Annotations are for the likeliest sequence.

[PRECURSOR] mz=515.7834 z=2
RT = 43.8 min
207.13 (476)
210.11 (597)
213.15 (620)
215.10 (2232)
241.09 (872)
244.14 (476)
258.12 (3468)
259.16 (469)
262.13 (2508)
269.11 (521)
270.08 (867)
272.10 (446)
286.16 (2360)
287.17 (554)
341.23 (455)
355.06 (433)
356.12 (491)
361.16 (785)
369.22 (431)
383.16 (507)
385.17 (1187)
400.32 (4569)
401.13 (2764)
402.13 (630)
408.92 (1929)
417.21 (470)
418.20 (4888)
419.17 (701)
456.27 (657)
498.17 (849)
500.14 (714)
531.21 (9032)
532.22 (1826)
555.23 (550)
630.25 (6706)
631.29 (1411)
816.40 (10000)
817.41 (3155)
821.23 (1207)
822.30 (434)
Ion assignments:
816.40 y7
531.21 y5
630.25 y6
418.20 y4
817.41 y7 M+1
262.13 y2
215.10 b2
408.92 y7(2+)
532.22 y5 M+1
631.29 y6 M+1
361.16 y3
500.14 b4
419.17 y4 M+1
383.16 b3-H2O
244.14 y2-H2O
Peptide candidates:
* DVWVIGVDK - 0.99
Modifications: none
Theoretical neutral mass: 1029.5495 Da
Explained intensity: 64%
Backbone bonds with an ion: 6 of 8
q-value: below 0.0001
Protein: ABC transporter guanosine-binding protein NupN (nupN, O05252)
Location: 253-261
Observed mass: 1029.552 Da
Residues the ladder does not order: D1-V2, D8-K9

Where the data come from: This sample is of Bacillus subtilis subsp. subtilis NCIB 3610 = ATCC 6051 = DSM 10 origin. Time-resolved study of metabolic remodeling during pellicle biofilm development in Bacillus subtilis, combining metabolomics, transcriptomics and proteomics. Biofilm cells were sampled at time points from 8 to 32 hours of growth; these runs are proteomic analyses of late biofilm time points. Sample details: strain: NCIB 3610; material: pellicle biofilm cells; time: 28 h. Proteolysis: trypsin. The spectra were recorded with HCD fragmentation. Fragment m/z values are accurate only to about 0.5.